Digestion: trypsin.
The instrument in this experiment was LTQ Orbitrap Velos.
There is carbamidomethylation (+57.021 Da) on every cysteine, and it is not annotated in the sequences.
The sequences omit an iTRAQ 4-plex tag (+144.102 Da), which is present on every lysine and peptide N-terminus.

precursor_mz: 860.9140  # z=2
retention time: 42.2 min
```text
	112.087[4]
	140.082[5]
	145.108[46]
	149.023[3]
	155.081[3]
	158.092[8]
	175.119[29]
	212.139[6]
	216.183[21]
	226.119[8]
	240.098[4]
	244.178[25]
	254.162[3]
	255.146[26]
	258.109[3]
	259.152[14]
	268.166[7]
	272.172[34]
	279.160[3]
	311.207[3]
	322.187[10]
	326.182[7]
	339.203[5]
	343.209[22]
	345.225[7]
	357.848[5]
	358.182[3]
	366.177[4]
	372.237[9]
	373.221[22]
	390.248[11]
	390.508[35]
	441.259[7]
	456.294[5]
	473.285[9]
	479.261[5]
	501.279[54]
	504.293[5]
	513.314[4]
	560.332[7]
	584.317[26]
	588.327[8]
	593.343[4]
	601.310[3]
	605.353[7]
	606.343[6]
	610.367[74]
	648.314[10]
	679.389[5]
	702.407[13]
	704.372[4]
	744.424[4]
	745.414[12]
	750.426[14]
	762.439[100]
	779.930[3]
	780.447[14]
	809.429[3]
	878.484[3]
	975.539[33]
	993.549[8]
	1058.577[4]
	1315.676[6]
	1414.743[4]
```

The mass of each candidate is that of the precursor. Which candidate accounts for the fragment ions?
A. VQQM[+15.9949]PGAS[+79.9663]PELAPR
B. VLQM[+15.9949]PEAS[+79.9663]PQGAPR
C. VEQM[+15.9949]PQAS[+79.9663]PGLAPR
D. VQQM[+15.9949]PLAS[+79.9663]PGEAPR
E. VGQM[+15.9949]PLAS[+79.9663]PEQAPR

VEQM[+15.9949]PQAS[+79.9663]PGLAPR, option C. Per candidate, the matched b and y ions number 6 for A, 4 for B, 10 for C, 5 for D and 4 for E.

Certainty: 99%
Fragment assignments:
- immonium R-NH3, 112.087
- whole tag, 145.108
- PG internal, 155.081
- y1-NH3, 158.092
- y1, 175.119
- a1, 216.183
- PQ internal, 226.119
- EQ-H2O internal, 240.098
- b1, 244.178
- y2-H2O, 254.162
- y2-NH3, 255.146
- EQ internal, 258.109
- PGL internal, 268.166
- y2, 272.172
- y3-NH3, 326.182
- PGLA internal, 339.203
- y3, 343.209
- a2, 345.225
- b2, 373.221
- y4, 456.294
- a3, 473.285
- b3, 501.279
- y5, 513.314
- b4-CH4SO, 584.317
- y6-NH3, 593.343
- y6, 610.367
- b4, 648.314
- y7-H3PO4, 679.389
- y8-H3PO4, 750.426
- b6-CH4SO, 809.429
- y9-H3PO4, 878.484
- y10-H3PO4, 975.539